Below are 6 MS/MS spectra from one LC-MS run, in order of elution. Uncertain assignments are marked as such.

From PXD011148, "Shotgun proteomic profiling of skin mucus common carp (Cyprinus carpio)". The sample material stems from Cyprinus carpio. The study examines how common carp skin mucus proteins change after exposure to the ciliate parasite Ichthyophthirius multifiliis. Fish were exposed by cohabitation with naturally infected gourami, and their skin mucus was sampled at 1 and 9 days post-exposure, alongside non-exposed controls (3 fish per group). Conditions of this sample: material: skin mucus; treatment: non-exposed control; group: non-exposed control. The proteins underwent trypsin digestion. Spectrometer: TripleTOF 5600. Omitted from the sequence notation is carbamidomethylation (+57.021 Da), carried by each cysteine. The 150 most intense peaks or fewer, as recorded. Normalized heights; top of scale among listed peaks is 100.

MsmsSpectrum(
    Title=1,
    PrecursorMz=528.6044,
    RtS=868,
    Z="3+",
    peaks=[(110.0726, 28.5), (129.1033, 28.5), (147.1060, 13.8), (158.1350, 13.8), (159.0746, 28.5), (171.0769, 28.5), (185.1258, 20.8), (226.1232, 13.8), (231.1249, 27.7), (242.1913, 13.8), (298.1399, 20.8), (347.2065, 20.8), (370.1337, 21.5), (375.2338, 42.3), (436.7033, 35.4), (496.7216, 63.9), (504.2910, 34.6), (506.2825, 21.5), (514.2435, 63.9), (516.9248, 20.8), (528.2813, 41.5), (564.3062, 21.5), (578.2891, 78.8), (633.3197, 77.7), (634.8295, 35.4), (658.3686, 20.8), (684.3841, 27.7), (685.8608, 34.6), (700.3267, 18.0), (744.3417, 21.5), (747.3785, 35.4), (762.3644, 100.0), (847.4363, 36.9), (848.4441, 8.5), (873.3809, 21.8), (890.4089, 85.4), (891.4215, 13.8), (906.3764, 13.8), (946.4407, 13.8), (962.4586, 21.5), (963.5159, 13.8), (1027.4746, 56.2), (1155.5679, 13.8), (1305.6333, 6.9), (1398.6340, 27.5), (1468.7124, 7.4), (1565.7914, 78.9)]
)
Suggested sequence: ESVIKHQEEEISR
Probability: 99%
Error: -2.4 ppm; Order not fixed by the main ion series: E1-V3, I11-R13
Peaks accounted for: 110.0726 -> H immonium, 298.1399 -> b3-H2O, 375.2338 -> y3, 436.7033 -> y7-H2O++, 514.2435 -> y8++, 578.2891 -> y9++, 633.3197 -> y5, 634.8295 -> y10++, 744.3417 -> y6-H2O, 762.3644 -> y6, 873.3809 -> y7-NH3, 890.4089 -> y7, 1027.4746 -> y8, 1155.5679 -> y9, 1305.6333 -> b11-NH3

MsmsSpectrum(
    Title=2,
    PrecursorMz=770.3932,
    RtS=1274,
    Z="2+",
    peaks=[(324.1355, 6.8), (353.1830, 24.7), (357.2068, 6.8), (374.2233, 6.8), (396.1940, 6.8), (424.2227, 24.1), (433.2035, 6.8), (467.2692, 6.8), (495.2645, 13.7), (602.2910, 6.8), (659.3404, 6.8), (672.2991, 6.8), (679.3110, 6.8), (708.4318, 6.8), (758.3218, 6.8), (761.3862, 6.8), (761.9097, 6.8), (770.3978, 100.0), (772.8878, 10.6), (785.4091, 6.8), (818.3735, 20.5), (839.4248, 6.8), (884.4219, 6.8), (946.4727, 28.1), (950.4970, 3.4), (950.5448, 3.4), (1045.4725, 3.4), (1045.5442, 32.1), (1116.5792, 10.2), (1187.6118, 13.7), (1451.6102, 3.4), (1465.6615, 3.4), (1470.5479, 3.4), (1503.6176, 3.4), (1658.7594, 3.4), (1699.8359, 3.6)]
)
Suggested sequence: [-17.0265]-QLQAAVKESNNAQR
Probability: 90%
Error: -5.4 ppm; Order not fixed by the main ion series: Q1-Q3, E8-S9, N10-R14
Peaks accounted for: 353.1830 -> b3, 424.2227 -> b4, 495.2645 -> b5, 602.2910 -> y5, 672.2991 -> y6-NH3, 761.3862 -> precursor-H2O++, 770.3978 -> precursor++, 818.3735 -> y7, 946.4727 -> y8, 1045.5442 -> y9, 1116.5792 -> y10, 1187.6118 -> y11

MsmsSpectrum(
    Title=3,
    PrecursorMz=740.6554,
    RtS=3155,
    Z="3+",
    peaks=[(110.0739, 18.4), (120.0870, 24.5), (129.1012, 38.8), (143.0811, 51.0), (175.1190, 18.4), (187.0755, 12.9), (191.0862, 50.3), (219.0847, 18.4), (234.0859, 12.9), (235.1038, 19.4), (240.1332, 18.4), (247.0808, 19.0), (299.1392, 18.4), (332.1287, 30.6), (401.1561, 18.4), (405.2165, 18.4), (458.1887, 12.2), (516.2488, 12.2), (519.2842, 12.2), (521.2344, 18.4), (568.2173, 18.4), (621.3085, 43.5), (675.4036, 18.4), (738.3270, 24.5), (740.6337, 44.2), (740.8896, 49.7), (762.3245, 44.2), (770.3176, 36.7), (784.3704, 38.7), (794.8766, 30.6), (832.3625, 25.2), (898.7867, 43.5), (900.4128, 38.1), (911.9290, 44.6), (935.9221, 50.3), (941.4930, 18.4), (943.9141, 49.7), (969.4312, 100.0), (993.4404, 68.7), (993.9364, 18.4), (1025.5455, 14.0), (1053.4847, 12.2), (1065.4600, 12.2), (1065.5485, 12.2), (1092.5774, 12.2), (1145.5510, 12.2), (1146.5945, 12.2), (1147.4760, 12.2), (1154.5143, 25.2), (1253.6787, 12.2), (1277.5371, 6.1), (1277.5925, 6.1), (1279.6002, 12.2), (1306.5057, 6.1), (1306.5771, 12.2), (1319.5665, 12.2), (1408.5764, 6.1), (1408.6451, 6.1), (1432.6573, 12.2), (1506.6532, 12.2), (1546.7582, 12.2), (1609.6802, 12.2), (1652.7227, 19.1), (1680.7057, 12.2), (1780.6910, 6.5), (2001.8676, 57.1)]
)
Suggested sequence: SM[+15.9949]DSFLYQREDYYEAMR
Probability: 80%
Other possibilities: SMDSFLYQREDYYEAM[+15.9949]R, probability 10%
The fragments leave the site open.
Peaks accounted for, taking the likeliest candidate: 175.1190 -> y1, 762.3245 -> y11++, 832.3625 -> y6, 935.9221 -> y14++, 993.4404 -> y15++, 993.9364 -> y15++ isotope, 1506.6532 -> y11-NH3

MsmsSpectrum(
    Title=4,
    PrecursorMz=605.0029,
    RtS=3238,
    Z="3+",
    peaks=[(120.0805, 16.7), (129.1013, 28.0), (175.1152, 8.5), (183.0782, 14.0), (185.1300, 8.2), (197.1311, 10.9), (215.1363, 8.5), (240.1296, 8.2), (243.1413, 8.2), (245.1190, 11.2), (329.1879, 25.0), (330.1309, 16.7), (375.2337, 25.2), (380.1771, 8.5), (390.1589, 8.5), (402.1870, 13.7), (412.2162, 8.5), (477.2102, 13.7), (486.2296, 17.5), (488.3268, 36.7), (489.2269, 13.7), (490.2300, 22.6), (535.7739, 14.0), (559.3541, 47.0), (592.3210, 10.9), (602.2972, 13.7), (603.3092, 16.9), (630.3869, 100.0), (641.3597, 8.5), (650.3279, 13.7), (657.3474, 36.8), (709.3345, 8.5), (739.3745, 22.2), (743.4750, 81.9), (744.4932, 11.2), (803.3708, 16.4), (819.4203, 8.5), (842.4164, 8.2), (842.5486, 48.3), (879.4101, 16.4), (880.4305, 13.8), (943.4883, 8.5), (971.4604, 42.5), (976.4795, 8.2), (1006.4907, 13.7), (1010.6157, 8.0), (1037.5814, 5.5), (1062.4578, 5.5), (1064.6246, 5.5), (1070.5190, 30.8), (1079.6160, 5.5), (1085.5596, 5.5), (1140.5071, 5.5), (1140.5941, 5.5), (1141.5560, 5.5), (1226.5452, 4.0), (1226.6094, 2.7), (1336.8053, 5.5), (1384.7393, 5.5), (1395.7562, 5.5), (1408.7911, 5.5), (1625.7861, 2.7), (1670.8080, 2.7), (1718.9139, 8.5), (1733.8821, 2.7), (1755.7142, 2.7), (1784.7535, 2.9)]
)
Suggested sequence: VGGAKQM[+15.9949]DPAVIAAIISR
Probability: 90%
Error: -3.2 ppm; Order not fixed by the main ion series: V1-D8, P9-A10, I16-S17
Peaks accounted for: 129.1013 -> a2, 175.1152 -> y1, 245.1190 -> y2-NH3, 375.2337 -> y3, 402.1870 -> b8++, 486.2296 -> b10++, 488.3268 -> y4, 535.7739 -> b11++, 559.3541 -> y5, 592.3210 -> b12++, 630.3869 -> y6, 739.3745 -> b8-CH4SO, 743.4750 -> y7, 803.3708 -> b8, 842.5486 -> y8, 971.4604 -> b10, 1010.6157 -> y10, 1070.5190 -> b11

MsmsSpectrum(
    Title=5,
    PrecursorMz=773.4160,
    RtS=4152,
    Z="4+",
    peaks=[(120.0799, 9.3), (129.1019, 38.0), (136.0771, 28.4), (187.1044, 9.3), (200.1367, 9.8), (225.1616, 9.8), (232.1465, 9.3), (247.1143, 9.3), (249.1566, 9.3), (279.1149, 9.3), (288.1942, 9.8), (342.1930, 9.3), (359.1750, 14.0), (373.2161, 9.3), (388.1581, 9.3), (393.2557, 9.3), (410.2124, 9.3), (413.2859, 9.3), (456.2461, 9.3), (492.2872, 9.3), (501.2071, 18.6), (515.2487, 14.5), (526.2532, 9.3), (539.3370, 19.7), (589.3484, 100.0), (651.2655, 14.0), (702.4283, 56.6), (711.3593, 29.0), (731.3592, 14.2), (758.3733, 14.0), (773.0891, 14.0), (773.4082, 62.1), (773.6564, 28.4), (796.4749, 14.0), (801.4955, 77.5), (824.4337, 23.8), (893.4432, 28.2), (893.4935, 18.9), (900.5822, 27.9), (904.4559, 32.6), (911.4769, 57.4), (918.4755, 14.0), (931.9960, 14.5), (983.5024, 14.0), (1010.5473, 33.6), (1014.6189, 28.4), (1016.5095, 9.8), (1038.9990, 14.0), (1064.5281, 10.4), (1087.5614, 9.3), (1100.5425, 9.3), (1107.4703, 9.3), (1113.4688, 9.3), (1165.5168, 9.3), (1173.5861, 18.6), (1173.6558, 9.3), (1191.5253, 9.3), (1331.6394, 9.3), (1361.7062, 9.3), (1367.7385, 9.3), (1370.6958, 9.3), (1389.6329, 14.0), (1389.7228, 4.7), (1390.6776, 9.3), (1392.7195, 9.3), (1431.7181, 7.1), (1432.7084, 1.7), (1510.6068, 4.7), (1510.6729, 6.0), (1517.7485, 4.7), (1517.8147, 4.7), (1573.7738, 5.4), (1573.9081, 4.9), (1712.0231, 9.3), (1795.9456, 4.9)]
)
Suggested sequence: [+42.0106]-ACARPLISVYSEKGETSGKNVVLPAVFR
Probability: 90%
Error: +0.6 ppm; Order not fixed by the main ion series: A1-L6, S11-K13, G14-K19, A25-R28
Peaks accounted for: 120.0799 -> F immonium, 136.0771 -> Y immonium, 456.2461 -> b8++, 492.2872 -> y4, 589.3484 -> y5, 702.4283 -> y6, 711.3593 -> b6, 801.4955 -> y7, 824.4337 -> b7, 900.5822 -> y8, 911.4769 -> b8, 1010.5473 -> b9, 1014.6189 -> y9, 1173.5861 -> b10, 1517.7485 -> b13

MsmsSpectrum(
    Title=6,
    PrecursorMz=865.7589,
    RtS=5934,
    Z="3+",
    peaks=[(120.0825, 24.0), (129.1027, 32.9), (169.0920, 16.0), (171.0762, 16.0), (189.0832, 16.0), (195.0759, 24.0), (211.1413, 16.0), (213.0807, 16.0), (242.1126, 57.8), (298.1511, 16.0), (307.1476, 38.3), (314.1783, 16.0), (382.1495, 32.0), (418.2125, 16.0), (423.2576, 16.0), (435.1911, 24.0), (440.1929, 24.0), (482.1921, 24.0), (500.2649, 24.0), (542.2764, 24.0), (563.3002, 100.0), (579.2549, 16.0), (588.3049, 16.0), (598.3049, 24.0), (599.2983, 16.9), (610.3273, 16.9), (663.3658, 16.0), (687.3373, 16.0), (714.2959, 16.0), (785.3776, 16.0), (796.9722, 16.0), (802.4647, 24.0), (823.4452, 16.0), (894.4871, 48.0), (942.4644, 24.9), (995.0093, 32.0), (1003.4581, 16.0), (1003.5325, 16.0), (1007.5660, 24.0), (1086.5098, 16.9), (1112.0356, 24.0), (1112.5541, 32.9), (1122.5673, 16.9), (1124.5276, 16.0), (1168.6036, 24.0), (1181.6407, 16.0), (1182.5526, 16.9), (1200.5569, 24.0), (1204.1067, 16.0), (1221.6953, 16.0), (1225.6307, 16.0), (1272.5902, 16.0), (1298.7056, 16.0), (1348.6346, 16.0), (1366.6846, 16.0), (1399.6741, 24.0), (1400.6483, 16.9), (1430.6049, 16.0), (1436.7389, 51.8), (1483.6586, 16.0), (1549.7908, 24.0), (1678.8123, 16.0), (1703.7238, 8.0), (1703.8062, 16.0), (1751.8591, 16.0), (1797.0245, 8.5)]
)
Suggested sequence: STAISM[+15.9949]FYELAENDLAFIKQCK
Probability: 90%
Error: +5.9 ppm; Order not fixed by the main ion series: S1-T2, A3-I4, S5-M6, F7-E9, A11-D14, F17-I18, K19-Q20, C21-K22
Peaks accounted for: 120.0825 -> F immonium, 129.1027 -> y1-H2O, 171.0762 -> b2-H2O, 189.0832 -> b2, 242.1126 -> b3-H2O, 307.1476 -> y2, 563.3002 -> y4, 823.4452 -> y6, 894.4871 -> y7, 995.0093 -> y16++, 1007.5660 -> y8, 1112.0356 -> y18++, 1204.1067 -> y20++, 1348.6346 -> y11-NH3, 1436.7389 -> y12, 1549.7908 -> y13